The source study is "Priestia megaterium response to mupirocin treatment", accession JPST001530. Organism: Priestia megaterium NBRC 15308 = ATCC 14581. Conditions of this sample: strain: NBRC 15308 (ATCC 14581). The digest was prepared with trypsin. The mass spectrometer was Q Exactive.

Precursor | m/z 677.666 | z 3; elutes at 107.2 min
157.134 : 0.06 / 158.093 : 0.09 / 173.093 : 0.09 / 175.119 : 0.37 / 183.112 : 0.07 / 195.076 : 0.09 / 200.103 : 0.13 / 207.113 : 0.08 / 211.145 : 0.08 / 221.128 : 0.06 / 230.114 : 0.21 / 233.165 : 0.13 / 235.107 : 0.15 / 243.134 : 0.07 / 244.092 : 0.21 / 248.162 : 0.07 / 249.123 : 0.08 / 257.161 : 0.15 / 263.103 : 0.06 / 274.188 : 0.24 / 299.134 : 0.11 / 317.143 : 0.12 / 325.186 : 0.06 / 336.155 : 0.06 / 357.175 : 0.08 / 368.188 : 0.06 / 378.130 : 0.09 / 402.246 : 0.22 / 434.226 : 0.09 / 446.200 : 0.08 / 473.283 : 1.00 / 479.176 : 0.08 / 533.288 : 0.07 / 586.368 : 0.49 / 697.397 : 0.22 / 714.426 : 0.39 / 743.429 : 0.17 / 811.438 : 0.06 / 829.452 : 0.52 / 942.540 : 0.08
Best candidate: TQSFTFDDFLDQLAQVR, probability 0.99
Molecular formula: C91H135N23O30
Theoretical neutral mass: 2029.9745 Da
Explained intensity: 83%
Cleavages seen: 10 of 16
Neutral mass: 2029.976 Da
Residues whose order the peaks leave open: T1-Q2, F4-F9
Identified fragments: [(175.119, "y1"), (274.188, "y2"), (402.246, "y3"), (473.283, "y4"), (586.368, "y5"), (714.426, "y6"), (829.452, "y7"), (942.540, "y8"), (230.114, "b2"), (317.143, "b3"), (158.093, "y1-17"), (257.161, "y2-17"), (697.397, "y6-17"), (811.438, "y7-18"), (299.134, "b3-18"), (446.200, "b4-18"), (200.103, "AQ internal"), (207.113, "SF-28 internal"), (221.128, "FT-28 internal"), (235.107, "SF internal"), (244.092, "DQ internal"), (249.123, "FT internal"), (263.103, "FD internal"), (336.155, "SFT internal"), (357.175, "LDQ internal"), (378.130, "FDD internal"), (479.176, "TFDD internal")]